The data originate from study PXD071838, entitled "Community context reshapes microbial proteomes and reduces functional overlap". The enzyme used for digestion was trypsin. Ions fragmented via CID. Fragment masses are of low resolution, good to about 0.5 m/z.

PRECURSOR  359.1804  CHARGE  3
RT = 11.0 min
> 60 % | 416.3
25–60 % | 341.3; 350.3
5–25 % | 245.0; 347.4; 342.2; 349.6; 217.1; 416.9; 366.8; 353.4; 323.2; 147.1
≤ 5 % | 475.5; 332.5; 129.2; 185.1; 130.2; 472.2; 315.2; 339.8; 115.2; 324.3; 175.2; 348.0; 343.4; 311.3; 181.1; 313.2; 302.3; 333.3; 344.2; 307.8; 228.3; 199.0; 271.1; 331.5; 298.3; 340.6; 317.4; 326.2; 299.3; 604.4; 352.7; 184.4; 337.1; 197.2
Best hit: DEVKEQAEK
Posterior probability: 99%
Modifications: none
Precursor error: +0.0 ppm
Bond coverage: 4 of 8
Source protein: Pyruvate:ferredoxin oxidoreductase (SAMN02745229_01393, A0A1M5XY24)
Protein positions: 898-906
Species: Butyrivibrio fibrisolvens
Measured neutral mass: 1074.519 Da
Order not fixed by the main ion series: D1-E2, E5-E8
Peak labels:
416.3,y7²⁺
245.0,b2
217.1,a2
366.8,y6²⁺
353.4,precursor-H2O³⁺
147.1,y1
129.2,y1-H2O
472.2,b4